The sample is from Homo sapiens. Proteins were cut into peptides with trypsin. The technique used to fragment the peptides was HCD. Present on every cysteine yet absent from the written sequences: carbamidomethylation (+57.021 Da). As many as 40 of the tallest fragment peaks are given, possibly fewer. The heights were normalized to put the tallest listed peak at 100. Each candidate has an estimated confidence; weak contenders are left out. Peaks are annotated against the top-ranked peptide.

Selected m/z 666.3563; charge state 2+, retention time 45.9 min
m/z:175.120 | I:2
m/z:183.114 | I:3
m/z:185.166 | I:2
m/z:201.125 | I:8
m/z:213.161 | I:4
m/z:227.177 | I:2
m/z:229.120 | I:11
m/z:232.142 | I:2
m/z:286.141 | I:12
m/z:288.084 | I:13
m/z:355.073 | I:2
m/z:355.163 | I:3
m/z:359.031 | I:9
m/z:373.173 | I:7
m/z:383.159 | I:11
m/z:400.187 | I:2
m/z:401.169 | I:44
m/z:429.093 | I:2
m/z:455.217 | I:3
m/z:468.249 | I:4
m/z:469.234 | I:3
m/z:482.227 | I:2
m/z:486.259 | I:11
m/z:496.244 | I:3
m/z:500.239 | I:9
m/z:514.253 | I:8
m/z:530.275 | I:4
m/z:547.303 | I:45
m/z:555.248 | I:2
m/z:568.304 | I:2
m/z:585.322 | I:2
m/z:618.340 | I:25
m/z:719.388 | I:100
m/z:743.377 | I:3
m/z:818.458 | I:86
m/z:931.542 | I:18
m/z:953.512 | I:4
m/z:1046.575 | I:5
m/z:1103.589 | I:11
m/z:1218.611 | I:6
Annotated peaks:
175.120  y_1 +R
232.142  y_2 +G
547.303  y_5 +PAF
618.340  y_6 +A
719.388  y_7 +T
818.458  y_8 +V
931.542  y_9 +I
1046.575  y_10 +D
1103.589  y_11 +G
1218.611  y_12 +N(+0.98)
229.120  b_2 +LN(+0.98)
286.141  b_3 +G
401.169  b_4 +D
514.253  b_5 +I
530.275  y_5-NH3
383.159  b_4-H2O
496.244  b_5-H2O
201.125  a_2
373.173  a_4
486.259  a_5
185.166  int(IV-CO)
213.161  int(IV)
288.084  int(N(+0.98)GD)
Sequences that fit:
* LN(+0.98)GDIVTAPAFGR	secure
Modified residues: deamidation on N2; Chemical formula: C59H94N16O19; Precursor mass error: +7.5 ppm; Matched intensity: 88%; From protein: Zinc finger and BTB domain-containing protein 42 (ZBTB42, B2RXF5); Location: 66-78; Order taken from the database: P9-F11